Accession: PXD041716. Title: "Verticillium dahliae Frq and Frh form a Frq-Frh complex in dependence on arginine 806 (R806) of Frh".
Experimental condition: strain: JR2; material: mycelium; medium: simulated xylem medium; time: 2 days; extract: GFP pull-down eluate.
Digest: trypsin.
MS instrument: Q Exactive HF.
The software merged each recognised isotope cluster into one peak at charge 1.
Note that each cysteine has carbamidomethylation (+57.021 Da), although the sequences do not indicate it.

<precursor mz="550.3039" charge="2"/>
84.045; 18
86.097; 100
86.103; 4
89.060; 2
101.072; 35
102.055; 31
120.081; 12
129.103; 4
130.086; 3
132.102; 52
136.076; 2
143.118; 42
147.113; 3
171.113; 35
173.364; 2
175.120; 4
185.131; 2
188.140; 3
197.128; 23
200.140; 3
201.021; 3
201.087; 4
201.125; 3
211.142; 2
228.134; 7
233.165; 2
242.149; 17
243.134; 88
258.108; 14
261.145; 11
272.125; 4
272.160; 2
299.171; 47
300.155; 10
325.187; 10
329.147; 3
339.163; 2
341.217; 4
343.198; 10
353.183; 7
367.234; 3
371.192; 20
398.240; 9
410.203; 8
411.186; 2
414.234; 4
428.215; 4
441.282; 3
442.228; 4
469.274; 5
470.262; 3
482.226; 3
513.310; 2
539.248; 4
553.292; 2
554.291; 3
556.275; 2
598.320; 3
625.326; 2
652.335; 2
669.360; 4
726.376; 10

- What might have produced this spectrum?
  GLQVAEAGLEL (confident, 99%)

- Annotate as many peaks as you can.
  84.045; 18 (immonium E-H2O)
86.097; 100 (immonium L/I)
86.103; 4 (none)
89.060; 2 (none)
101.072; 35 (immonium Q)
102.055; 31 (immonium E)
120.081; 12 (none)
129.103; 4 (none)
130.086; 3 (none)
132.102; 52 (y1)
136.076; 2 (none)
143.118; 42 (a2)
147.113; 3 (none)
171.113; 35 (b2)
173.364; 2 (none)
175.120; 4 (none)
185.131; 2 (none)
188.140; 3 (none)
197.128; 23 (none)
200.140; 3 (int QV-CO)
201.021; 3 (none)
201.087; 4 (int AE)
201.125; 3 (none)
211.142; 2 (none)
228.134; 7 (int QV)
233.165; 2 (none)
242.149; 17 (int LQ)
243.134; 88 (y2-H2O)
258.108; 14 (int EAG)
261.145; 11 (y2)
272.125; 4 (int AEA)
272.160; 2 (none)
299.171; 47 (b3)
300.155; 10 (int VAE)
325.187; 10 (none)
329.147; 3 (int AEAG)
339.163; 2 (none)
341.217; 4 (int LQV)
343.198; 10 (none)
353.183; 7 (none)
367.234; 3 (none)
371.192; 20 (int VAEA)
398.240; 9 (b4)
410.203; 8 (none)
411.186; 2 (none)
414.234; 4 (none)
428.215; 4 (int QVAE)
441.282; 3 (a5)
442.228; 4 (none)
469.274; 5 (b5)
470.262; 3 (none)
482.226; 3 (none)
513.310; 2 (none)
539.248; 4 (none)
553.292; 2 (none)
554.291; 3 (none)
556.275; 2 (none)
598.320; 3 (b6)
625.326; 2 (none)
652.335; 2 (b7-NH3)
669.360; 4 (b7)
726.376; 10 (b8)

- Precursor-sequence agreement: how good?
  The calculated m/z comes out at 550.3033, for an error of +1.1 ppm.

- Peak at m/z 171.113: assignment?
  The peak at m/z 171.113 is the ion b2, which here means the first 2 residues (GL), charge 1+.

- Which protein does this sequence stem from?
  Argininosuccinate synthase (BJF96_g8571, A0A2J8D106), residues 402 to 412.

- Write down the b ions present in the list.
  b2, b3, b4, b5, b6, b7 and b8.